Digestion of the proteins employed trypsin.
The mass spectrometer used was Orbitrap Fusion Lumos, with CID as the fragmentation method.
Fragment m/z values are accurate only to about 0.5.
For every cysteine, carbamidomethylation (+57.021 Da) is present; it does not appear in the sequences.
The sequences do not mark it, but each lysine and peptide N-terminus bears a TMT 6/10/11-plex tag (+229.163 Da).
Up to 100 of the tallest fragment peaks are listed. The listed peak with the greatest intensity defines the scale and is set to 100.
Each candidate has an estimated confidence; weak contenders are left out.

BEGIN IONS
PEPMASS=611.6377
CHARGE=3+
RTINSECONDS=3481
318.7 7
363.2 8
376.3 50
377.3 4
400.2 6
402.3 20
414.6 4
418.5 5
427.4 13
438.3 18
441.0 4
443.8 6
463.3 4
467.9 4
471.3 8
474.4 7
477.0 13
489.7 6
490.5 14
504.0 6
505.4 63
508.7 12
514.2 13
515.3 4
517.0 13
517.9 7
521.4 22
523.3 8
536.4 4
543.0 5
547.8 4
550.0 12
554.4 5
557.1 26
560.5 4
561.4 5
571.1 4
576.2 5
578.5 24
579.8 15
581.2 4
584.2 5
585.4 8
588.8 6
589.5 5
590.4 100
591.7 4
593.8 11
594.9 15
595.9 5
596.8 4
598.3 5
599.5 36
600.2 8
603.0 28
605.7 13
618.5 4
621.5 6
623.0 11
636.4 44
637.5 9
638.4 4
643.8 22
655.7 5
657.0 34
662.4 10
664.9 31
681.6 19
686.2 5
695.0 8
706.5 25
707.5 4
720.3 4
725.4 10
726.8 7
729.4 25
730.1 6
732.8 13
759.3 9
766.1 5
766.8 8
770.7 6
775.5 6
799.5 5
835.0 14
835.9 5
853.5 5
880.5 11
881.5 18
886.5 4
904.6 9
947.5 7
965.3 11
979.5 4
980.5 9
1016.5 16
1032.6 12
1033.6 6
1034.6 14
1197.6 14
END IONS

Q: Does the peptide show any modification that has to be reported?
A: No, none to report.

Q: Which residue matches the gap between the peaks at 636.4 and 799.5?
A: With a residue mass of 163.1, tyrosine (Y) matches the gap of 163.1.

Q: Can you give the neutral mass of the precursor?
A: First m/z − 1.00728, then × 3: 1831.891 Da.

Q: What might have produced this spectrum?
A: TVADSDESYMEK
Probability: 0.98
Could also be: none in contention

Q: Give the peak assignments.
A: 376.3 y1 | 505.4 y2 | 636.4 y3 | 799.5 y4 | 886.5 y5 | 947.5 b7 | 1034.6 b8 | 1197.6 b9 | 599.5 b9^2+ | 664.9 b10^2+ | 729.4 b11^2+ | 1016.5 b8-H2O | 590.4 b9-H2O^2+ | 402.3 a2 | 605.7 parent-H2O^3+ | 377.3 y1 13C | 637.5 y3 13C